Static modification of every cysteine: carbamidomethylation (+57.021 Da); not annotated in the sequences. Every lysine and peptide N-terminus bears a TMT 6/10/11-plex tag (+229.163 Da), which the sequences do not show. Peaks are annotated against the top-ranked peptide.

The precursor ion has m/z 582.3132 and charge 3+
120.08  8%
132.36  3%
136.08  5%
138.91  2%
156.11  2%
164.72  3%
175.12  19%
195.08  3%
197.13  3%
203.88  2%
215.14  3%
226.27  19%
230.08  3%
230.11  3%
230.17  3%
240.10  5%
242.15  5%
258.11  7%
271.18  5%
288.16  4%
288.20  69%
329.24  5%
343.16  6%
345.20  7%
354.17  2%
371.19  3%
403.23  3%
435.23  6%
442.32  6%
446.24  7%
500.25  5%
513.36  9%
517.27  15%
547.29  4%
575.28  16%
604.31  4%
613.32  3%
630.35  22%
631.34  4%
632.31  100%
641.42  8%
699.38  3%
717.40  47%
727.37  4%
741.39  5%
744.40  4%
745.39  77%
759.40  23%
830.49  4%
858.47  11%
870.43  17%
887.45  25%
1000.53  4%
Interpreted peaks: y1 at 175.12, y2 at 288.20, y3 at 403.23, y4 at 517.27, y5 at 630.35, y6 at 759.40, y7 at 887.45, y8 at 1000.53, b1 at 345.20, b2 at 446.24, b3 at 575.28, b4 at 632.31, b5 at 745.39, b6 at 858.47, y2-NH3 at 271.18, y4-NH3 at 500.25, y6-H2O at 741.39, y7-NH3 at 870.43, y7-H2O²⁺ at 435.23, b5-H2O at 727.37, a3 at 547.29, a4 at 604.31, a5 at 717.40, internal-ND at 230.08, internal-QE-CO at 230.11, internal-QE-H2O at 240.10, internal-IQ at 242.15, internal-QE at 258.11, internal-IND at 343.16, internal-IQE at 371.19, intact tag at 230.17
Hits:
#1 DTEGLIQEINDLR, 0.99
PTMs: only the fixed ones; Formula: C71[13C]4H126N19[15N]O27; Explained intensity: 83%; Bonds covered: 12 of 12; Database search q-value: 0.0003; From protein: Liprin-beta-1 (PPFIBP1, Q86W92); Taxon: Homo sapiens; Measured neutral mass: 1743.918 Da; Order not shown by the fragments: none

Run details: Species: Homo sapiens. Sample conditions: strain: SaOS-2; material: osteosarcoma cells; tmt mix: MST4 overexpression and empty vector control, three replicates each. Cleavage enzyme: trypsin. Instrument used: Orbitrap Fusion. Fragmentation used: HCD.